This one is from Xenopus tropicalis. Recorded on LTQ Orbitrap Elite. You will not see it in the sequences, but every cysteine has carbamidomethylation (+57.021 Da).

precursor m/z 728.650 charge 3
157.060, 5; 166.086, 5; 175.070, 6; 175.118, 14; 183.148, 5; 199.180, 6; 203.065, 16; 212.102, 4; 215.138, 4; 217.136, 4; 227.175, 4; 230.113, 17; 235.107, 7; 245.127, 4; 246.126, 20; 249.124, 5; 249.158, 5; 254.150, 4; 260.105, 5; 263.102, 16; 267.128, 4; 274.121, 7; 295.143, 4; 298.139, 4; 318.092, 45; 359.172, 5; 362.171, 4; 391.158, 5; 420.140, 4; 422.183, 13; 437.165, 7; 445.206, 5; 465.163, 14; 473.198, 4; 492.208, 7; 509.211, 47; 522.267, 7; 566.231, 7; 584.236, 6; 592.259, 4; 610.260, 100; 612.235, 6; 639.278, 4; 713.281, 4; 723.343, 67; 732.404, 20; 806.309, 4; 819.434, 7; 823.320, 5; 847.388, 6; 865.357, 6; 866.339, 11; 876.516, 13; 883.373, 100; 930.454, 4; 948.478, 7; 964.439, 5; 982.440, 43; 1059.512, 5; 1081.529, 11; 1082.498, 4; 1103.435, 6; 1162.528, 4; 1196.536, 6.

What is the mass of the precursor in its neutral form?
The expression (m/z − 1.00728) × 3 evaluates to 2182.928 Da.

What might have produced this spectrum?
SDDFFTQFDVVCLTSCSR [confident]

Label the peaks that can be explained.
610.260 -> y5, 883.373 -> y7, 723.343 -> y6, 509.211 -> y4, 318.092 -> b3, 982.440 -> y8, 246.126 -> int. CL-CO, 230.113 -> int. TQ, 203.065 -> b2, 263.102 -> int. DF, 175.118 -> y1, 465.163 -> b4, 422.183 -> y3, 1081.529 -> y9, 866.339 -> y7-NH3, 235.107 -> int. DF-CO, 437.165 -> a4, 274.121 -> int. CL, 492.208 -> int. TQFD, 1103.435 -> b9, 612.235 -> b5, 584.236 -> a5, 175.070 -> a2, 865.357 -> y7-H2O, 1196.536 -> y10, 260.105 -> int. VC, 391.158 -> int. QFD, 823.320 -> b7-H2O, 359.172 -> int. VVC, 249.124 -> int. FT, 964.439 -> y8-H2O, 295.143 -> int. FF, 245.127 -> y2-NH3, 362.171 -> y6(2+), 592.259 -> y5-H2O, 215.138 -> int. LT, 713.281 -> b6, 212.102 -> int. TQ-H2O